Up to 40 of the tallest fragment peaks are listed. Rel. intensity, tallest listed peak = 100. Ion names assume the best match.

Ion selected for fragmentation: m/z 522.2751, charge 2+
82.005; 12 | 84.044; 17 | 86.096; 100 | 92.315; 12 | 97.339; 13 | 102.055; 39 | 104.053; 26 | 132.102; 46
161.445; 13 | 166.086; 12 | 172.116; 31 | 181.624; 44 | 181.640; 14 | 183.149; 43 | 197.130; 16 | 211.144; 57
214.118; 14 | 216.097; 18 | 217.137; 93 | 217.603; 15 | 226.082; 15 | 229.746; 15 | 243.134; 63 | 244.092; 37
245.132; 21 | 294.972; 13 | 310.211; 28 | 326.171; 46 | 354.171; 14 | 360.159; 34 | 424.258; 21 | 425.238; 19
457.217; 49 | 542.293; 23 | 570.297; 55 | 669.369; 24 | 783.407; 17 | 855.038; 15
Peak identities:
132.102 y1
245.132 b2
360.159 b3
457.217 b4
570.297 b5
669.369 b6
783.407 b7
243.134 y2-H2O
217.137 a2
183.149 internal-PI-CO
211.144 internal-PI
214.118 internal-VN
216.097 internal-NE-CO
226.082 internal-NE-H2O
244.092 internal-NE
310.211 internal-PIV
326.171 internal-IDP
424.258 internal-PIVN
425.238 internal-DPIV
84.044 E-H2O immonium
86.096 L/I immonium
102.055 E immonium
104.053 M immonium
Candidate: MIDPIVNEL
Est. probability: 0.99
Modified residues: none; Error: -1.2 ppm; Matched intensity: 77%; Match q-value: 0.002

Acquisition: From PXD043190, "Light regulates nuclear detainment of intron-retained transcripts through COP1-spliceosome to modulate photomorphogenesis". The material is from Arabidopsis thaliana. Recorded for this sample: genotype: DCS1 overexpression (YFP tag); treatment: immunoprecipitation bait DCS1 (YFP tag). Digest: trypsin. Mass spectrometer Orbitrap Fusion, fragmentation HCD.